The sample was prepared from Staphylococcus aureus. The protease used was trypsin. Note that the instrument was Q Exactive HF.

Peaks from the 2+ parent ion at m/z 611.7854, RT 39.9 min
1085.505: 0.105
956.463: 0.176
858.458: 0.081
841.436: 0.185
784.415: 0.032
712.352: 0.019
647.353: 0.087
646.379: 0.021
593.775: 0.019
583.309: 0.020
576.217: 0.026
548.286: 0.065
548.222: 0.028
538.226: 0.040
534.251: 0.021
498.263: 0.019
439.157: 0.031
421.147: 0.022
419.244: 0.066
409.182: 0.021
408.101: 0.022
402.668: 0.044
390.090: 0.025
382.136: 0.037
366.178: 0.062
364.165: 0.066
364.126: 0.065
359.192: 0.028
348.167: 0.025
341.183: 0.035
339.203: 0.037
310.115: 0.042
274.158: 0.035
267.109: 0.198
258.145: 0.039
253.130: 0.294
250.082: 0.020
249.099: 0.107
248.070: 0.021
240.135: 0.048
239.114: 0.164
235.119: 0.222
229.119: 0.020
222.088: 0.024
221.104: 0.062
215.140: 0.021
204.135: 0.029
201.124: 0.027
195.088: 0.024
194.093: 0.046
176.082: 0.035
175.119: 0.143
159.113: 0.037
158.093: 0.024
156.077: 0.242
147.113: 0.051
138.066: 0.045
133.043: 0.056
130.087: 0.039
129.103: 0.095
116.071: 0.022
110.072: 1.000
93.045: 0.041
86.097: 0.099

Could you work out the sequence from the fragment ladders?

Precursor: m/z 611.7854; charge: 2+; neutral mass: 1221.556 Da.

y series read C-terminus first; origin at water plus a proton (19.018):
y1 175.119: +156.101 = R
y3 419.244: +244.125 = a gap that may be F + P, or L/I + M (this step gives no order)
y4 548.286: +129.042 = E
y5 647.353: +99.067 = V
y6 784.415: +137.062 = H
y7 841.436: +57.021 = G
y8 956.463: +115.027 = D
y9 1085.505: +129.042 = E
How far from the last y ion to MH+? 137.06 = H

b series, N-terminal end first, starting from the mass of a proton (1.007):
b2 267.109: +266.102 = a gap that may be E + H (this step gives no order)
b3 382.136: +115.027 = D
b4 439.157: +57.021 = G
b5 576.217: +137.060 = H

Together the steps give HEDGHVE[gap 244.125]R, with each open stretch written as its mass.

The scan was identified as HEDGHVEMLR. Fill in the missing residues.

244.125: ML, 244.125 by calculation
Peptide mass: 1221.556 Da (calculated).

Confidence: almost certain
Explained peaks: 86.097 L/I immonium | 110.072 H immonium | 158.093 y1-NH3 | 175.119 y1 | 195.088 int. GH | 201.124 int. VE-CO | 229.119 int. VE | 239.114 a2 | 249.099 b2-H2O | 267.109 b2 | 310.115 int. DGH | 348.167 int. HVE-H2O | 364.126 b3-H2O | 366.178 int. HVE | 382.136 b3 | 402.668 b7(2+) | 409.182 int. DGHV | 419.244 y3 | 421.147 b4-H2O | 439.157 b4 | 534.251 y9-H2O(2+) | 548.222 a5 | 548.286 y4 | 576.217 b5 | 647.353 y5 | 784.415 y6 | 841.436 y7 | 956.463 y8 | 1085.505 y9